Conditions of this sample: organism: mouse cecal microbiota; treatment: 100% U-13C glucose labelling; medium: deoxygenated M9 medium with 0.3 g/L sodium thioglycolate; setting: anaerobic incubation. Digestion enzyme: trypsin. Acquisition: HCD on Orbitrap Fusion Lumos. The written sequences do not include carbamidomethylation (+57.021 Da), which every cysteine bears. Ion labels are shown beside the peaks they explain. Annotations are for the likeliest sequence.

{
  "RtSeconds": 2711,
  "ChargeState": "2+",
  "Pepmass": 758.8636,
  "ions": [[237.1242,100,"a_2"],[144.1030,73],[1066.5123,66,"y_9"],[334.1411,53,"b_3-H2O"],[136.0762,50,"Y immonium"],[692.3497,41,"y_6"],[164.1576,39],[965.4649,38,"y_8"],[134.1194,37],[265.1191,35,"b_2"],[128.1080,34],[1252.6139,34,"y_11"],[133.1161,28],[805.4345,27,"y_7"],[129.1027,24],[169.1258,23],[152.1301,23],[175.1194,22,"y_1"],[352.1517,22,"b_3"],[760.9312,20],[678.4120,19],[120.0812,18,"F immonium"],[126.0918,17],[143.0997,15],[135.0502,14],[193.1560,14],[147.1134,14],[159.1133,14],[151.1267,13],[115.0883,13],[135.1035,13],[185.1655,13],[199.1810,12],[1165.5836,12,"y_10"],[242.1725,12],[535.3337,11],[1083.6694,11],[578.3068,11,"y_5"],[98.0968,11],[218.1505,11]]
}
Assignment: TYSVTCINANAFR
Match confidence: 0.99
Molecular formula: C65H101N19O21S; Calculated monoisotopic mass: 1515.7140 Da; Error: -0.9 ppm; Explained intensity: 50%; Backbone bonds with an ion: 8 of 12; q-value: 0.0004; Residues whose order the peaks leave open: T1-Y2, A9-F12